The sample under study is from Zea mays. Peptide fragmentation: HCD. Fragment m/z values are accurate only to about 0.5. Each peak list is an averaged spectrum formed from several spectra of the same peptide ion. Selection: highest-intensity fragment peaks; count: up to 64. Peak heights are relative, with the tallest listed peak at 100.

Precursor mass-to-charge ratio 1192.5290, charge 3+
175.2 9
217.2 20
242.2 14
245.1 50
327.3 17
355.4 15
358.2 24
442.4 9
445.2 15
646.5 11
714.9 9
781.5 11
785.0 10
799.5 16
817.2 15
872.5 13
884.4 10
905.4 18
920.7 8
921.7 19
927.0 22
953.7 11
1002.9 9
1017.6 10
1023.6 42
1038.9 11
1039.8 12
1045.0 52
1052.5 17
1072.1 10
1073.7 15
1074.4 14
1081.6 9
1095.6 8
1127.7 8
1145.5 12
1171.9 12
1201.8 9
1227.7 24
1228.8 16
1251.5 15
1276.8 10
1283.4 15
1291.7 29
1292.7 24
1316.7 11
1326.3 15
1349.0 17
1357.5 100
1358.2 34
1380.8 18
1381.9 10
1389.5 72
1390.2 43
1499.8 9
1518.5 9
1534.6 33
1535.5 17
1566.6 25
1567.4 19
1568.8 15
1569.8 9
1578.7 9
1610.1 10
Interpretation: DELSPSGLPDYMEHVSADGM[Oxidation]HPLGSNELSM[Oxidation]ATR
ID confidence: probable, 85%
Close rivals: DELSPSGLPDYM[Oxidation]EHVSADGMHPLGSNELSM[Oxidation]ATR, unlikely, 5%
Modifications: oxidation on M20 and oxidation on M30
Formula: C148H231N41O56S3
Calculated mass: 3574.5650 Da
Explained intensity: 40%
Backbone bonds with an ion: 14 of 32
Residues the ladder does not order: D1-E2, P5-L8, P9-D10, M12-H14, S16-D18, G19-M20, P22-L23, S25-T32
Annotated peaks under the best match: y1+ +R 175.2, y10+ 1081.6, y12+ +PL 1291.7, y12++ 646.5, y15++ +GM[Oxidation]H 817.2, y18++ +SAD 953.7, y19++ +V 1002.9, y22++ +MEH 1201.8, y23++ +Y 1283.4, y25++ +PD 1389.5, y29++ 1566.6, y29+++ 1045.0, y30++ +S 1610.1, y30+++ 1073.7, b2+ +DE 245.1, b3+ +L 358.2, b4+ +S 445.2, b8+ 799.5, b20++ 1074.4, b24++ 1276.8, b8-H2O+ 781.5, a2+ 217.2, y20+++ or y13++ 714.9, y12+ iso1 1292.7